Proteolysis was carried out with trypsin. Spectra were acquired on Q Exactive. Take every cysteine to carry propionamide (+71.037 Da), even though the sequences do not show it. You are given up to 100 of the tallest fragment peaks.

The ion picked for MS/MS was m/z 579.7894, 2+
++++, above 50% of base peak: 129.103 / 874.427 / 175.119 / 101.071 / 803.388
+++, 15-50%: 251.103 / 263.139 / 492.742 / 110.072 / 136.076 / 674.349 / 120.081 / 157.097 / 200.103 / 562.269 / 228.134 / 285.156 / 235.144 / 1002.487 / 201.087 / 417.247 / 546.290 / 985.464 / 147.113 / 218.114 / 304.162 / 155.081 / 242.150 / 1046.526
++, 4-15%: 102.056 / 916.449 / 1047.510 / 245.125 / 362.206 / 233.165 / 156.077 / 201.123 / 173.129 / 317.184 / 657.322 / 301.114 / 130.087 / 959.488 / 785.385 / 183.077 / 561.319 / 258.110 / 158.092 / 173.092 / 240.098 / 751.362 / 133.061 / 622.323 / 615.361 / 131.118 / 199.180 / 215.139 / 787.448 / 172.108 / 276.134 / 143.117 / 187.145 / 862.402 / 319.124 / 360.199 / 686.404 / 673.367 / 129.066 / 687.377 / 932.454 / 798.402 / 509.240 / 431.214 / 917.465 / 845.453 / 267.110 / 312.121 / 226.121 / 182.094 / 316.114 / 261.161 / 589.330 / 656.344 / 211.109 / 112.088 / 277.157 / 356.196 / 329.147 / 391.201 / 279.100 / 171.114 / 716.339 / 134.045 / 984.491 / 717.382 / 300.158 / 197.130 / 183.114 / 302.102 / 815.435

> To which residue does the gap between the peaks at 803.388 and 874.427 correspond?
The interval measures 71.039 and matches alanine (A), residue mass 71.037.

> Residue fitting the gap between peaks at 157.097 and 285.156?
Subtraction gives 128.059, which matches the residue mass of glutamine (Q) (128.059).

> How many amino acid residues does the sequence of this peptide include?
Length: 10 residues.

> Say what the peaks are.
175.119 y1 +R; 304.162 y2 +E; 417.247 y3 +L; 546.290 y4 +E; 674.349 y5 +Q; 803.388 y6 +E; 874.427 y7 +A; 1002.487 y8 +Q; 157.097 b2 +GV; 285.156 b3 +Q; 356.196 b4 +A; 158.092 y1-NH3; 656.344 y5-H2O; 657.322 y5-NH3; 785.385 y6-H2O; 985.464 y8-NH3; 492.742 y8-H2O^2; 129.103 a2; 329.147 QAE internal; 101.071 Imm-Q; 102.056 Imm-E; 112.088 Imm-R-NH3

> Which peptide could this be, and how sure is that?
GVQAEQELER, 0.90

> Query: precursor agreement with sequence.
Calculated m/z: 579.7911; error: -2.9 ppm.

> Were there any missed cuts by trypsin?
Zero.

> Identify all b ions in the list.
b2, b3 and b4.

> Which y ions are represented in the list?
y1, y2, y3, y4, y5, y6, y7 and y8.